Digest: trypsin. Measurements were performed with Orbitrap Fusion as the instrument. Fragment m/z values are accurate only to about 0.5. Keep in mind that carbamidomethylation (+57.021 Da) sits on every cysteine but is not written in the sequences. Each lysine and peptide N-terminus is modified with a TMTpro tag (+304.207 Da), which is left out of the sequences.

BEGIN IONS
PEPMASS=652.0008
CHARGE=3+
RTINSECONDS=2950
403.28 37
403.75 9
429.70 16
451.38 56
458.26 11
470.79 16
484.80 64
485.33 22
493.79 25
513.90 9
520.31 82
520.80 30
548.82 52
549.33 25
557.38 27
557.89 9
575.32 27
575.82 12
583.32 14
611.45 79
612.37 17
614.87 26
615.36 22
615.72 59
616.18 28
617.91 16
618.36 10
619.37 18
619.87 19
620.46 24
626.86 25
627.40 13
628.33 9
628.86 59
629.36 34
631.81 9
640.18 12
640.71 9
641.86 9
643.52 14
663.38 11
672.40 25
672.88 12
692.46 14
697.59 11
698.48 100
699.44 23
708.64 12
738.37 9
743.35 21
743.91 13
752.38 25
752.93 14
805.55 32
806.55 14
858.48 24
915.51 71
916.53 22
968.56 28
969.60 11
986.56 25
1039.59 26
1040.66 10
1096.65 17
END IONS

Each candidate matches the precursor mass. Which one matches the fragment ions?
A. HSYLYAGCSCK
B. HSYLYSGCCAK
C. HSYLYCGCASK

A.

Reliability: near certain
Peak assignments:
* 403.28 = b4++
* 451.38 = y1
* 458.26 = y5++
* 484.80 = b5++
* 493.79 = y6++
* 520.31 = b6++
* 548.82 = b7++
* 575.32 = y7++
* 611.45 = y2
* 612.37 = y2 M+1
* 628.86 = b8++
* 631.81 = y8++
* 672.40 = b9++
* 692.46 = b3
* 698.48 = y3
* 699.44 = y3 M+1
* 752.38 = b10++
* 805.55 = b4
* 806.55 = b4 M+1
* 858.48 = y4
* 915.51 = y5
* 916.53 = y5 M+1
* 968.56 = b5
* 969.60 = b5 M+1
* 986.56 = y6
* 1039.59 = b6
* 1040.66 = b6 M+1
* 1096.65 = b7